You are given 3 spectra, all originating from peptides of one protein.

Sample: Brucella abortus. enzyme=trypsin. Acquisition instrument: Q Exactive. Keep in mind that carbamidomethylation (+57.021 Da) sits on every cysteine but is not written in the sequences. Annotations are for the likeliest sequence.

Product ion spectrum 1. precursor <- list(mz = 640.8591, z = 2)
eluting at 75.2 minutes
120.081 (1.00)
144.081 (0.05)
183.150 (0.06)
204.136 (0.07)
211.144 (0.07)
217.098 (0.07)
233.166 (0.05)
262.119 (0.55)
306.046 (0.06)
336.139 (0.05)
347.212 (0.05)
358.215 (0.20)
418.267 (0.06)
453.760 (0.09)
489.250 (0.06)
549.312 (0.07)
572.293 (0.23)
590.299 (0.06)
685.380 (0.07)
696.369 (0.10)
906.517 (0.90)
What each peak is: 204.136 is y2 +GK | 418.267 is y4 +TI | 549.312 is y5 +M | 696.369 is y6 +F | 906.517 is y8 +PL | 453.760 is y8^2 | 262.119 is b3 +GGF | 183.150 is internal-IP-CO | 211.144 is internal-IP | 358.215 is internal-FIP | 489.250 is internal-PLFM | 590.299 is internal-PLFMT | 120.081 is immonium F
Top hit: GGFIPLFMTIGK (99%)

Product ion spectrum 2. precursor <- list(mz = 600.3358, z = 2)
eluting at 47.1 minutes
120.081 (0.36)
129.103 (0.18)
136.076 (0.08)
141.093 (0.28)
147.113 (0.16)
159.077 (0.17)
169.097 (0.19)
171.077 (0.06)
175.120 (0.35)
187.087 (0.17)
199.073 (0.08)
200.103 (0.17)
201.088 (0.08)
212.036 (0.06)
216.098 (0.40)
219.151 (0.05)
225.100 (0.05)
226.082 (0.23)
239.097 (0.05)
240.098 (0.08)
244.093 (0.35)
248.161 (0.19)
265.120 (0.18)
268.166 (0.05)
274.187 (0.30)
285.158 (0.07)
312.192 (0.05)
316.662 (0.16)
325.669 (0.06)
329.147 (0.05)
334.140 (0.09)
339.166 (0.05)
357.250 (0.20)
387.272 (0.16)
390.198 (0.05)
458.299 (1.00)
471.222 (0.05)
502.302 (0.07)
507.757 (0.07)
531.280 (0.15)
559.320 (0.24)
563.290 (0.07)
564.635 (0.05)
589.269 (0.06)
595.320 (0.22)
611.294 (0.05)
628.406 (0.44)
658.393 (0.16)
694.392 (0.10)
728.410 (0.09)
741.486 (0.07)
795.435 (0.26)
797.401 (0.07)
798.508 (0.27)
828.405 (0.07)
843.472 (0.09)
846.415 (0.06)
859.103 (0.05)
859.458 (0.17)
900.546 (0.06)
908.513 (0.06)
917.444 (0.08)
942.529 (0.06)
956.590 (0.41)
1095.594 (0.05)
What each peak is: 147.113 is y1 +K | 248.161 is y2 +T | 458.299 is y4 +PL | 628.406 is y6 +GL | 741.486 is y7 +L | 798.508 is y8 +G | 244.093 is b2 +NE | 129.103 is y1-H2O | 226.082 is b2-H2O | 216.098 is a2 | 268.166 is internal-GLP | 312.192 is internal-PLT
Top hit: NEGTGLGLPLTK (99%)

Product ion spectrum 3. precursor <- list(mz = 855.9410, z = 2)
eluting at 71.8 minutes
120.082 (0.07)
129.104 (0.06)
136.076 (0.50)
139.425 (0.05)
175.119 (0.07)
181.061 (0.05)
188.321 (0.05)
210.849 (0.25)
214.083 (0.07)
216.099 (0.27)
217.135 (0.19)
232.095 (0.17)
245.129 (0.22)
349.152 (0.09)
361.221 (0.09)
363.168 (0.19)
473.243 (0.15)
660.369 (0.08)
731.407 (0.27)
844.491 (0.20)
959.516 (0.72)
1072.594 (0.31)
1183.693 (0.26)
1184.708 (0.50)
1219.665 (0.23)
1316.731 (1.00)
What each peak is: 175.119 is y1 +R | 361.221 is y3 +SV | 660.369 is y6 +ALD | 731.407 is y7 +A | 844.491 is y8 +I | 959.516 is y9 +D | 1072.594 is y10 +I | 1219.665 is y11 +F | 1316.731 is y12 +P | 232.095 is b3 +SGS | 214.083 is b3-H2O | 217.135 is internal-PF-CO | 245.129 is internal-PF | 473.243 is internal-PFID | 120.082 is immonium F | 136.076 is immonium Y
Top hit: SGSYPFIDIAALDSVR (99%)

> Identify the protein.
Cell-division control histidine kinase PdhS (pdhS, Q57BR6).

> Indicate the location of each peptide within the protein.
SGSYPFIDIAALDSVR (2-17), GGFIPLFMTIGK (747-758), NEGTGLGLPLTK (990-1001).

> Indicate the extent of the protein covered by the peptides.
The protein has 1035 residues and they cover 40 of them (4%).